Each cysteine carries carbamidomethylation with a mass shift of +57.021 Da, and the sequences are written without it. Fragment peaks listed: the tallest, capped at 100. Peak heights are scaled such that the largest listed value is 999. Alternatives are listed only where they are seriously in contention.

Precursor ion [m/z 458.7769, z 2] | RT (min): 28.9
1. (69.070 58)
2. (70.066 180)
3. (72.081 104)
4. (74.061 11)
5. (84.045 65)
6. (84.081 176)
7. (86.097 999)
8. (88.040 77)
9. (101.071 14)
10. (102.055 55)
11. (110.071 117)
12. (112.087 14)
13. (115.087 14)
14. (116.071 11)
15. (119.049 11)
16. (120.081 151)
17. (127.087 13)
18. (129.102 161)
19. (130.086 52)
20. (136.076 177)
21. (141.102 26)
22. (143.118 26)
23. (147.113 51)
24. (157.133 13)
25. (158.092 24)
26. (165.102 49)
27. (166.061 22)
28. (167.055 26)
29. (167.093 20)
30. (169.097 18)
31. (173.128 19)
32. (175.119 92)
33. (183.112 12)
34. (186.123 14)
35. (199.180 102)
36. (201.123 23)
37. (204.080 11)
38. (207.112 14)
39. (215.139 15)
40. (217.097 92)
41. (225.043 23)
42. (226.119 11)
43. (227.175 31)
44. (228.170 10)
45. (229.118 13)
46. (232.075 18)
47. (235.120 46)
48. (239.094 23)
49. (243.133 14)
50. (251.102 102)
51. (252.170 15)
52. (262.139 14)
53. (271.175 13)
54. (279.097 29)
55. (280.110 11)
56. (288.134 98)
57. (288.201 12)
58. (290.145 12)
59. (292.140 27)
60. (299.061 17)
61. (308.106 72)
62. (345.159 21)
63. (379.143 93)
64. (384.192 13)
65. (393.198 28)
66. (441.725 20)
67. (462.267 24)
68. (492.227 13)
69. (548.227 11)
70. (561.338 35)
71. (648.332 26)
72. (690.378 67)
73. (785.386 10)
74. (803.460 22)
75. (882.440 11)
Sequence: ILEVSSLR
Confidence: 0.95
Modified residues: none
Precursor mass error: +0.3 ppm
Matched intensity: 40%
Cleavages seen: 6 of 7
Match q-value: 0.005
Neutral mass: 915.539 Da
Order not fixed by the main ion series: none
Peak identities:
m/z 72.081: imm(V)
m/z 84.045: imm(E-H2O)
m/z 86.097: imm(L/I)
m/z 102.055: imm(E)
m/z 112.087: imm(R-NH3)
m/z 158.092: y1-NH3
m/z 175.119: y1
m/z 199.180: a2
m/z 227.175: b2
m/z 271.175: y2-NH3
m/z 288.201: y2
m/z 462.267: y4
m/z 561.338: y5
m/z 690.378: y6
m/z 803.460: y7

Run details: Proteolysis: trypsin. These are HCD spectra.